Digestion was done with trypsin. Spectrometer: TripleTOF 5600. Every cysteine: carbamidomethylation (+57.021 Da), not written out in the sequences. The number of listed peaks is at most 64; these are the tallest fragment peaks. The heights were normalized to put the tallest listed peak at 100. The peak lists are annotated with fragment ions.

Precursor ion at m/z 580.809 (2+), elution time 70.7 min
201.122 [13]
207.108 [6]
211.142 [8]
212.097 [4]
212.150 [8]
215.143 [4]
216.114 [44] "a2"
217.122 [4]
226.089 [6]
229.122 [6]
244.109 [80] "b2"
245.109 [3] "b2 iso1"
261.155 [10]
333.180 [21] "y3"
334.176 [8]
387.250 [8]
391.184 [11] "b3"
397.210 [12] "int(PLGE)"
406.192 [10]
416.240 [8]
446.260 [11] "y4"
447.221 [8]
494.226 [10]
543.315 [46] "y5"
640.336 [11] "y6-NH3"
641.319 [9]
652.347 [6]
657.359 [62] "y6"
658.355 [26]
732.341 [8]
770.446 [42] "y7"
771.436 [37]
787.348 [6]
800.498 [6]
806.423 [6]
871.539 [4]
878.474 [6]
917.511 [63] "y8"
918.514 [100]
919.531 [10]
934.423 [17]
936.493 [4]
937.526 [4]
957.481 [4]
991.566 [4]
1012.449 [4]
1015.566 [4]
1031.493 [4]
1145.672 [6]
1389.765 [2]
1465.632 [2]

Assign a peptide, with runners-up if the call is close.
GWFINPLGEK - 99%

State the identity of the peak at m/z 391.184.
The m/z 391.184 peak is b3, meaning the first 3 residues (GWF), charge 1+.

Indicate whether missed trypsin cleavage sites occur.
No missed cleavages.

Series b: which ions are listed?
b2 and b3.

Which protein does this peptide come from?
Band 3 anion exchange protein (slc4a1, P32847), residues 660 to 669; it is shared, with other genes numbering 7.